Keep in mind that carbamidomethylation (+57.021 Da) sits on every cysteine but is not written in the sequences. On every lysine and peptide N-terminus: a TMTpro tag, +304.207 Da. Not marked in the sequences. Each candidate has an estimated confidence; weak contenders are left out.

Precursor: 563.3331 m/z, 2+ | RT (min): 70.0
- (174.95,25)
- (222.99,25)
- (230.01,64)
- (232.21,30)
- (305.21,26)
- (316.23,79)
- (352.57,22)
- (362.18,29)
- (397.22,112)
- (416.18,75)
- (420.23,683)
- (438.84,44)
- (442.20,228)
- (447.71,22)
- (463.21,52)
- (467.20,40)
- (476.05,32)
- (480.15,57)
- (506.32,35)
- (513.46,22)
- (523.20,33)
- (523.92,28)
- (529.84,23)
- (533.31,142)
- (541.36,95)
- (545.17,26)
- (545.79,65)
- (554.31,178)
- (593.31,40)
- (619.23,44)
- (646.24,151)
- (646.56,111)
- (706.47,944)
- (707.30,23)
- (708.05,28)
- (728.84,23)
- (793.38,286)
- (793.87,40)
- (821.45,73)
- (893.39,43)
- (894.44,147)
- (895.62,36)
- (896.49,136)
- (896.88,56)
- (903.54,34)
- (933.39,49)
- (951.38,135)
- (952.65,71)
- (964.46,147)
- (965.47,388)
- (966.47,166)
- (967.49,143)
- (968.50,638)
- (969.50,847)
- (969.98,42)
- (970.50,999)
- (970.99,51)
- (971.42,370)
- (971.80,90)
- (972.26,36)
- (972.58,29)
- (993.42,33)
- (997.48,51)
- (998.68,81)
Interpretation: DLIFTGR - 0.99
Mods: only the fixed ones
Calculated monoisotopic mass: 1124.6514 Da
Precursor mass error: +0.2 ppm
Intensity explained: 34%
Backbone bonds with an ion: 6 of 6
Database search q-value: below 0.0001
Measured neutral mass: 1124.652 Da
Stretches of unproven order: none
Annotated peaks:
174.95: y1
232.21: y2
420.23: b1
463.21: y4-NH3
480.15: y4
533.31: b2
554.31: prec-H2O 2+
593.31: y5
646.24: b3
706.47: y6
707.30: y6 iso1
793.38: b4
894.44: b5
895.62: b5 iso1
933.39: b6-H2O
951.38: b6

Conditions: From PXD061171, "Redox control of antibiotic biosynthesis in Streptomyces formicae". Sample species: Streptomyces formicae. Sample details: material: whole-cell biomass; medium: SFM agar; time: 5 days growth. The proteins were cleaved with trypsin. These are CID spectra acquired on Orbitrap Eclipse. Fragment tolerance: 0.5 m/z.